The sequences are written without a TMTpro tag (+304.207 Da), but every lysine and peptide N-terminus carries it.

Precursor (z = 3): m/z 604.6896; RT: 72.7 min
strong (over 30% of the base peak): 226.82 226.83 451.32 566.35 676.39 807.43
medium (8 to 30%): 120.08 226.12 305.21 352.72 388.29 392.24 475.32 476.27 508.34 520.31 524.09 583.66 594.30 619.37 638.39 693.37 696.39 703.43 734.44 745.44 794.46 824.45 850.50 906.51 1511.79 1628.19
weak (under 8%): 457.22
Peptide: SQVGMVLNLDK
Conf.: 99%
Mods: only the fixed ones; Molecular formula: C67[13C]14H140N16[15N]4O23S; Theoretical neutral mass: 1811.0472 Da; Matched intensity: 45%; Bond coverage: 8 of 10; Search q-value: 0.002
Peak assignments: intact tag (305.21) | b_1 (392.24) | y_1 (451.32) | b_2 (520.31) | y_2 (566.35) | b_3 (619.37) | b_4 (676.39) | b_5 (807.43) | b_6 (906.51)

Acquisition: The peptides come from proteins digested with trypsin. Instrument used: Orbitrap Fusion Lumos.